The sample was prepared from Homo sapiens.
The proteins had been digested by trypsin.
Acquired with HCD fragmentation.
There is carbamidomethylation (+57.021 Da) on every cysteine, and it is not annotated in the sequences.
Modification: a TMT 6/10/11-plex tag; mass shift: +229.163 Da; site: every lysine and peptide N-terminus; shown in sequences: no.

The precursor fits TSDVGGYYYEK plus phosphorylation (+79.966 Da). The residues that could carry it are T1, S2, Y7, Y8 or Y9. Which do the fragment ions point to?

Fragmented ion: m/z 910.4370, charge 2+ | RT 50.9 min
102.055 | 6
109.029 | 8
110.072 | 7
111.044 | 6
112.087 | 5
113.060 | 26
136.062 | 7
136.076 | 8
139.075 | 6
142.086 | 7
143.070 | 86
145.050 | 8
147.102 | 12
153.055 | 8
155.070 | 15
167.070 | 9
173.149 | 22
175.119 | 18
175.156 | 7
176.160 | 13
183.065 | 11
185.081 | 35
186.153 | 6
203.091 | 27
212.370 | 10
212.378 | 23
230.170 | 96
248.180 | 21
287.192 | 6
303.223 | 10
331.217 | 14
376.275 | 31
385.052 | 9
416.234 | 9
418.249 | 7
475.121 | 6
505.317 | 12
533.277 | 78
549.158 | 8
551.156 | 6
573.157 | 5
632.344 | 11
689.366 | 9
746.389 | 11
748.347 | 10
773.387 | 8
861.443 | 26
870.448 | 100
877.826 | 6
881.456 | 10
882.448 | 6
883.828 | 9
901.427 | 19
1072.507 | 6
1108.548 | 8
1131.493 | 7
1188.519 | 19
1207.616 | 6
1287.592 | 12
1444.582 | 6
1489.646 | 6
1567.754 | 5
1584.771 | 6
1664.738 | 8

The modification must be on Y9, not on Y8, to fit y3 at 748.347 and b8 at 1072.507. Y9, not Y7, is consistent with y3 at 748.347 and b8 at 1072.507. Fits Y9, not S2: b3 at 533.277, y7 at 1188.519 and y8 at 1287.592. The site is Y9, that is, TSDVGGYYY(+79.97)EK.

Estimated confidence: high, 99%
Peak annotations: 102.055 = immonium E; 136.076 = immonium Y; 230.170 = whole tag; 303.223 = a1; 331.217 = b1; 376.275 = y1; 418.249 = b2; 505.317 = y2; 533.277 = b3; 632.344 = b4; 689.366 = b5; 746.389 = b6; 748.347 = y3; 861.443 = precursor-H3PO4^2; 901.427 = precursor-H2O^2; 1072.507 = b8; 1131.493 = y6; 1188.519 = y7; 1287.592 = y8; 1444.582 = b10; 1489.646 = y10